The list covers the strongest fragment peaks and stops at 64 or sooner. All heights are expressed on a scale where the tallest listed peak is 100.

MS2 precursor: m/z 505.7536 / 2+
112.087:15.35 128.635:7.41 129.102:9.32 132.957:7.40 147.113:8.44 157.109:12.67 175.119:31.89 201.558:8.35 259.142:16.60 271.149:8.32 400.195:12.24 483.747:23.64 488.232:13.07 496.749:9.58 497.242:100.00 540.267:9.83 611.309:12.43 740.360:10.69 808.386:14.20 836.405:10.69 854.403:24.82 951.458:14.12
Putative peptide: RNEAYTTR
P(correct): 99%
Modifications: none
Chemical formula: C41H67N15O15
Bonds covered: 5 of 7
Neutral mass: 1009.493 Da
Peak identities: 175.119: y1, 540.267: y4, 611.309: y5, 740.360: y6, 854.403: y7, 271.149: b2, 400.195: b3, 836.405: b7, 157.109: y1-H2O, 259.142: y2-NH3, 496.749: p-H2O++, 497.242: p-NH3++, 112.087: imm(R-NH3)

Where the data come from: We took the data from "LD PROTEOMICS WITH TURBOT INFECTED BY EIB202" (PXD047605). The specimen is from Scophthalmus maximus. Conditions of this sample: material: liver lipid droplets; time: 48 hours post-injection; treatment: PBS injection (control). Digestion was done with trypsin. Note that the data were acquired on Q Exactive HF with HCD fragmentation.